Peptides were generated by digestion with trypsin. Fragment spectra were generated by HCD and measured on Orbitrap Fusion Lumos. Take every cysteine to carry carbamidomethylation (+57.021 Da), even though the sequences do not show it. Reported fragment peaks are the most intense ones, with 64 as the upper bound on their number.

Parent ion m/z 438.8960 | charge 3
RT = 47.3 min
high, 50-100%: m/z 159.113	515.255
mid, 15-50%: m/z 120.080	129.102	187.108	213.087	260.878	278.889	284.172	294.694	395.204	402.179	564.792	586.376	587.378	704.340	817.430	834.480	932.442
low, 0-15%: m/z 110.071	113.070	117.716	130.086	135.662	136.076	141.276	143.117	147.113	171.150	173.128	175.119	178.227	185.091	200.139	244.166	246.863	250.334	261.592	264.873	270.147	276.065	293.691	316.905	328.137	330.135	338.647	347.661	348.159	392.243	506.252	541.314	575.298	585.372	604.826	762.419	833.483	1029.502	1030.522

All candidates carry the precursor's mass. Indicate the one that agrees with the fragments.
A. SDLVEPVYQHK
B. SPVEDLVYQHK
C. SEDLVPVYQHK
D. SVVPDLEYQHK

Final answer: D, SVVPDLEYQHK. How many b and y ions match? 3 for A, 4 for B, 3 for C and 10 for D.

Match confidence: almost certain
Annotation:
110.071 → imm H
129.102 → y1-H2O
130.086 → y1-NH3
136.076 → imm Y
147.113 → y1
159.113 → a2
185.091 → int. PD-CO
187.108 → b2
213.087 → int. PD
284.172 → y2
395.204 → y3-NH3
506.252 → y8-H2O++
515.255 → y8++
564.792 → y9++
575.298 → y4
704.340 → y5
817.430 → y6
932.442 → y7
1029.502 → y8